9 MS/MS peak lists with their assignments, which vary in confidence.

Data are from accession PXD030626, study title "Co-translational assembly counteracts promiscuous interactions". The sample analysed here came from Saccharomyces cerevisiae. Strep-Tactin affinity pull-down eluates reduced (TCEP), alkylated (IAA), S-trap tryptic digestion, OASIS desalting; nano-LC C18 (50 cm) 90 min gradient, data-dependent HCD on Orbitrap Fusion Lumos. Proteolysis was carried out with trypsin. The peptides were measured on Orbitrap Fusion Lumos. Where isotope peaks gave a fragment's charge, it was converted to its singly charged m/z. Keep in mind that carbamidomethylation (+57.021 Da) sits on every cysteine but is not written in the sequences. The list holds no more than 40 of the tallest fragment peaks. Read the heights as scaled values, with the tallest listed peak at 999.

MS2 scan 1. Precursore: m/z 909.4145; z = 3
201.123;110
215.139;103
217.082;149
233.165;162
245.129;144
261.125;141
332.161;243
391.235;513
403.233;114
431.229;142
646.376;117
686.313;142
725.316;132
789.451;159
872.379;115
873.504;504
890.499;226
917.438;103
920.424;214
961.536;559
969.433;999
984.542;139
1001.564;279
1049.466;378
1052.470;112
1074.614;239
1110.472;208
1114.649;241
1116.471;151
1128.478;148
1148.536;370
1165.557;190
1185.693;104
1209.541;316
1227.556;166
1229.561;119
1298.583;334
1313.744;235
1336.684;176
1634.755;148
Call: GDLGGFYTVDQSSGILM[+15.9949]PFYDEGNK
Confidence: 0.60
Peaks accounted for: 725.32 = y6 | 872.38 = y7 | 969.43 = y8 | 1052.47 = y9-CH4SO | 1116.47 = y9 | 1165.56 = y10-CH4SO | 1229.56 = y10

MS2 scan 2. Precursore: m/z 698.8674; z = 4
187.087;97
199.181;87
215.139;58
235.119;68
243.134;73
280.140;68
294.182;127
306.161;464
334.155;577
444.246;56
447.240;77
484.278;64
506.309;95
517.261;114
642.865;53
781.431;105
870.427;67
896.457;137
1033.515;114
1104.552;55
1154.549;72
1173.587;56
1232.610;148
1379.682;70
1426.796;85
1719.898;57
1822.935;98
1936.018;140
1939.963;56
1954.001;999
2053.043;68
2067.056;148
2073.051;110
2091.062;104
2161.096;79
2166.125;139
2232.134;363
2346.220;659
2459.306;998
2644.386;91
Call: FWLIAAHPHINLFGAAHDSGIMVFK
Confidence: 0.99
Monoisotopic mass: 2791.4421 Da
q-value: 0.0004
Peaks accounted for: 235.12 = int(HP) | 280.14 = int(AAH) | 294.18 = y2 | 306.16 = a2 | 334.16 = b2 | 447.24 = b3 | 517.26 = y9^2 | 781.43 = y7 | 896.46 = y8 | 1033.52 = y9 | 1104.55 = y10 | 1232.61 = y12 | 1379.68 = y13 | 1719.90 = y16 | 1954.00 = y18 | 2073.05 = y19-H2O | 2091.06 = y19 | 2346.22 = y22 | 2459.31 = y23

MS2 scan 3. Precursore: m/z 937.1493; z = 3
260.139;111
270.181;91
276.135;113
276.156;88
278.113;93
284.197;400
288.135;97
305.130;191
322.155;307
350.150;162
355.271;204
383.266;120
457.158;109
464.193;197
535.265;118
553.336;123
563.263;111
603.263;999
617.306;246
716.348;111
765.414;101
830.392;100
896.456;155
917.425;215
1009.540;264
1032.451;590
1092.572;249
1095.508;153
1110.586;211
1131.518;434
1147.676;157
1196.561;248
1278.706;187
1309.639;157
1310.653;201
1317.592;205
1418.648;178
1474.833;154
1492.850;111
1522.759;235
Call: IGLVPLKVDPDMLTWVDSNLPDDEK
Confidence: 0.99
Monoisotopic mass: 2808.4255 Da
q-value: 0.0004
Peaks accounted for: 260.14 = int(TW-CO) | 270.18 = int(GLV) | 276.16 = y2 | 284.20 = b3 | 288.14 = int(TW) | 355.27 = a4 | 383.27 = b4 | 457.16 = int(PDDE) | 553.34 = int(PLKVD) | 603.26 = y5 | 716.35 = y6 | 830.39 = y7 | 917.43 = y8 | 1032.45 = y9 | 1131.52 = y10 | 1147.68 = b11 | 1278.71 = b12 | 1317.59 = y11 | 1418.65 = y12 | 1474.83 = b14-H2O | 1492.85 = b14

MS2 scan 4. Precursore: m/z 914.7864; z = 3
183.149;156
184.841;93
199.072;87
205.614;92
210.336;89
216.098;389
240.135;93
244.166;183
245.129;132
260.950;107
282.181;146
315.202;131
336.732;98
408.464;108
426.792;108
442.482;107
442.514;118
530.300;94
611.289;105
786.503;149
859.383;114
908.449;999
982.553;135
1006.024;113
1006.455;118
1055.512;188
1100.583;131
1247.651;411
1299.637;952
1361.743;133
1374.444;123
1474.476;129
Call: SQIVDLLNVMDSQPFFPNTYTNAK
Confidence: 0.60
Peaks accounted for: 199.07 = b2-NH3 | 216.10 = b2 | 245.13 = int(PF) | 908.45 = y8 | 982.55 = b9 | 1055.51 = y9 | 1299.64 = y11

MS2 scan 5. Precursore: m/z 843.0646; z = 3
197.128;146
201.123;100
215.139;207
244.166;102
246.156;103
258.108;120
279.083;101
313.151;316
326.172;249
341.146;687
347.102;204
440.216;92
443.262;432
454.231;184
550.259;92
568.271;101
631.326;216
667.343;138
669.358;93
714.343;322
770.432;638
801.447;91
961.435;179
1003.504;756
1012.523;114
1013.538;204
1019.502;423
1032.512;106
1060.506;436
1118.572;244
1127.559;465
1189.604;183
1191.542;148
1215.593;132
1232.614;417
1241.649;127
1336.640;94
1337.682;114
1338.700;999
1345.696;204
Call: GPEPSHIDQVMM[+15.9949]SVSDNDQALIK
Confidence: 0.90
Monoisotopic mass: 2526.1730 Da
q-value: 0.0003
Peaks accounted for: 801.45 = y7 | 961.44 = b9 | 1003.50 = y9 | 1032.51 = a10 | 1060.51 = b10 | 1189.60 = y11 | 1191.54 = b11 | 1336.64 = y12

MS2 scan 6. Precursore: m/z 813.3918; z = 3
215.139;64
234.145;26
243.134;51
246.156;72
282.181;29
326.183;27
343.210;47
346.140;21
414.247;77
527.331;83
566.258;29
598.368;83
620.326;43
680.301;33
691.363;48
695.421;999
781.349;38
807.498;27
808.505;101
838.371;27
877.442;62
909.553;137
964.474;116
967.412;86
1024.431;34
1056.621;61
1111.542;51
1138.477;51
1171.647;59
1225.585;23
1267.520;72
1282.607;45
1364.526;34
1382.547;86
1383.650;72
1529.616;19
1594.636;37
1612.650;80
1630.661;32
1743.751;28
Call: LEGHENTGEGNEDFTLPAIAPAR
Confidence: 0.99
Monoisotopic mass: 2437.1510 Da
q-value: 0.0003
Peaks accounted for: 215.14 = a2 | 243.13 = b2 | 246.16 = y2 | 282.18 = int(LPA) | 326.18 = y3-NH3 | 343.21 = y3 | 414.25 = y4 | 527.33 = y5 | 566.26 = b5 | 598.37 = y6 | 680.30 = b6 | 695.42 = y7 | 781.35 = b7 | 808.51 = y8 | 838.37 = b8 | 909.55 = y9 | 967.41 = b9 | 1024.43 = b10 | 1056.62 = y10 | 1138.48 = b11 | 1171.65 = y11 | 1267.52 = b12 | 1364.53 = b13-H2O | 1382.55 = b13 | 1529.62 = b14 | 1612.65 = b15-H2O | 1630.66 = b15 | 1743.75 = b16

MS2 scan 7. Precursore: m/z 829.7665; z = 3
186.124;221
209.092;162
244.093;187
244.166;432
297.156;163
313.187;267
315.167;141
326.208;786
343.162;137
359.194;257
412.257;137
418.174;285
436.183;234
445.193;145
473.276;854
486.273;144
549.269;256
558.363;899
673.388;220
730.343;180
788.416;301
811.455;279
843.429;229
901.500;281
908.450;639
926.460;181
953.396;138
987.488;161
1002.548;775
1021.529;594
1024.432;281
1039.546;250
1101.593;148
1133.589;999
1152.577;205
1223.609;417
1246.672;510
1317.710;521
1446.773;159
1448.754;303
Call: QPGSTIVAGDIMAIMTLDDPSKVK
Confidence: 0.90
Monoisotopic mass: 2486.2760 Da
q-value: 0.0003
Peaks accounted for: 209.09 = b2-NH3 | 244.09 = int(AGD) | 313.19 = int(PSK) | 343.16 = int(PGST) | 359.19 = int(GSTI) | 412.26 = int(PSKV) | 445.19 = int(TLDD) | 558.36 = y5 | 673.39 = y6 | 788.42 = y7 | 901.50 = y8 | 908.45 = b10-H2O | 926.46 = b10 | 1002.55 = y9 | 1021.53 = b11-H2O | 1039.55 = b11 | 1133.59 = y10 | 1152.58 = b12-H2O | 1223.61 = b13-H2O | 1246.67 = y11 | 1317.71 = y12 | 1448.75 = y13

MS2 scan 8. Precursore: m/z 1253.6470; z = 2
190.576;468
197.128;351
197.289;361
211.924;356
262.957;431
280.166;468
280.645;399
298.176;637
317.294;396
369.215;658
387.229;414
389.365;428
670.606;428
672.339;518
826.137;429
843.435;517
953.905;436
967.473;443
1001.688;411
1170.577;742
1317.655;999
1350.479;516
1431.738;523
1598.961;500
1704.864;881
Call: YGTPVTAISSVLFNNVDSIFAYK
Confidence: 0.60
Peaks accounted for: 280.17 = int(TPV-H2O) | 298.18 = int(TPV) | 369.22 = int(PVTA) | 672.34 = b7-H2O | 843.44 = y7 | 1170.58 = y10 | 1317.66 = y11

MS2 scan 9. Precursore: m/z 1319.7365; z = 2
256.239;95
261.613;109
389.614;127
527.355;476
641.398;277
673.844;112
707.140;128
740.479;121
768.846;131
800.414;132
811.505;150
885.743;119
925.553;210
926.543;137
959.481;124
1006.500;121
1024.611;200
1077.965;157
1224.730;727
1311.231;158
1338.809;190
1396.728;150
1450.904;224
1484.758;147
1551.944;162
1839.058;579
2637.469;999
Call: DKEIQSVASETLISIVNAVNPVAIK
Confidence: 0.90
Monoisotopic mass: 2637.4589 Da
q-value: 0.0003
Peaks accounted for: 527.36 = y5 | 641.40 = y6 | 800.41 = b7 | 811.51 = y8 | 925.55 = y9 | 1024.61 = y10 | 1224.73 = y12 | 1311.23 = prec-NH3^2 | 1396.73 = b13-H2O | 1450.90 = y14 | 1484.76 = b14-NH3 | 1551.94 = y15 | 1839.06 = y18